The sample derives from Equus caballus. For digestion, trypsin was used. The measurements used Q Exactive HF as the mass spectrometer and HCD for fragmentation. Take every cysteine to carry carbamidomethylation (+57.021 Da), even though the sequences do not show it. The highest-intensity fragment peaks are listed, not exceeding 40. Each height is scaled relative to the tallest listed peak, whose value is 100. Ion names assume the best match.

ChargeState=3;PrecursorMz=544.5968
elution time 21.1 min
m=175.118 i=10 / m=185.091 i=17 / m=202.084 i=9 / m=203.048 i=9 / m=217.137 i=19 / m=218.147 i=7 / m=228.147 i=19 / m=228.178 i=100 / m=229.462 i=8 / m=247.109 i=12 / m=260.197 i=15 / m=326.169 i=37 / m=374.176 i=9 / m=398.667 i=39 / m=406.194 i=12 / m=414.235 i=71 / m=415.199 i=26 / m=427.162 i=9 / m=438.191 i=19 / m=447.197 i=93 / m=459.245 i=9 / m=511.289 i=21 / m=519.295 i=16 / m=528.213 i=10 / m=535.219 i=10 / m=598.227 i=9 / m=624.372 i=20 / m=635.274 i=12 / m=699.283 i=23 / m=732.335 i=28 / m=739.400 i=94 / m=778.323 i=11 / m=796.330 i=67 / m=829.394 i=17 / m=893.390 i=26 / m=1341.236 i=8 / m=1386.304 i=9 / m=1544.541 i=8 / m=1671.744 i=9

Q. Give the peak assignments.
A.
mz,ion
326.169,int(EVP)
398.667,y_7++
414.235,b_4
415.199,y_8-CH4SO++
438.191,y_8-H2O++
447.197,y_8++
511.289,b_5
598.227,y_5
624.372,b_6
699.283,y_6
732.335,y_7-CH4SO
739.400,b_7
778.323,y_7-H2O
796.330,y_7
829.394,y_8-CH4SO
893.390,y_8

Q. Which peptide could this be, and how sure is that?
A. KGEVPIDPPTGM(ox)CSK
Confidence: high, 99%

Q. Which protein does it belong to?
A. Beta-defensin (DEFB126, F7BFE6), residues 40 to 54.

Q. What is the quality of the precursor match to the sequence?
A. Error -0.6 ppm vs. calculated m/z 544.5971.

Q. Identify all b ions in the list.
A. b4, b5, b6 and b7.

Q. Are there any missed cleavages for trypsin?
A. No cut occurred after K1, so the count is 1.